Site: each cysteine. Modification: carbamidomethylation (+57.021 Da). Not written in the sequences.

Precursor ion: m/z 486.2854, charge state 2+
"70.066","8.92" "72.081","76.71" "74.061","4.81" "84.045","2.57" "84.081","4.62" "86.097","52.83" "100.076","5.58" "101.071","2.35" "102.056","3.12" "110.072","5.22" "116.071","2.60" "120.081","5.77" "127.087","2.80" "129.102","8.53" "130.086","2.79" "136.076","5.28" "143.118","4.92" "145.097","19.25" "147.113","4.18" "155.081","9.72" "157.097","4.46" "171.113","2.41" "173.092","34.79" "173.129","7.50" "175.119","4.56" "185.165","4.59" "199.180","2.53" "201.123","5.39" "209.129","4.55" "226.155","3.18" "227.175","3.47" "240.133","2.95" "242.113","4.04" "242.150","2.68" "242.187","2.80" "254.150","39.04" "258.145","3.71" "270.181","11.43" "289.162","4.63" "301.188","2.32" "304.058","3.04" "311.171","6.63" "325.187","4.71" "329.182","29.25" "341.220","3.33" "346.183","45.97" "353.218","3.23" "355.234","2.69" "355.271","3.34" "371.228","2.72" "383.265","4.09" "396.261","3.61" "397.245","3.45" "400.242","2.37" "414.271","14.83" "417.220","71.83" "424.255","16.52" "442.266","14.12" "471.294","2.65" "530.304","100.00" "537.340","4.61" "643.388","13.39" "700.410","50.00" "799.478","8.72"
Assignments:
imm V: 72.081
imm T: 74.061
imm L/I: 86.097
internal VG-CO: 129.102
internal GI-CO: 143.118
a_2: 145.097
b_2-H2O: 155.081
internal VG: 157.097
internal GI: 171.113
b_2: 173.092
internal TV-CO: 173.129
y_1: 175.119
internal II-CO: 199.180
internal TV: 201.123
internal II: 227.175
internal TVG-H2O: 240.133
internal IAG: 242.150
b_3-H2O: 254.150
internal TVG: 258.145
internal VGI: 270.181
y_3: 289.162
a_4: 301.188
b_4-H2O: 311.171
b_4: 329.182
y_4: 346.183
internal GIIA: 355.234
internal TVGI: 371.228
internal VGII: 383.265
y_9++: 400.242
a_5: 414.271
y_5: 417.220
b_5-H2O: 424.255
b_5: 442.266
y_6: 530.304
b_6-H2O: 537.340
y_7: 643.388
y_8: 700.410
y_9: 799.478
Potential peptides:
* ATVGIIAGGGR: 99%
PTMs: none
Formula: C41H74N14O13
Bonds covered: 8 of 10
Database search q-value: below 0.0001
Protein match: Large subunit ribosomal protein L8 (CNAG_05232, J9VJ71)
Location: 162-172
Protein's organism: Cryptococcus neoformans

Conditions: The sample is from Cryptococcus neoformans VNI. Conditions of this sample: strain: clinical isolate 2807 (VNI); material: cytoplasmic protein extract of yeast cells; medium: minimal medium. Digestion enzyme: trypsin. The mass spectrometer used for acquisition was Q Exactive HF.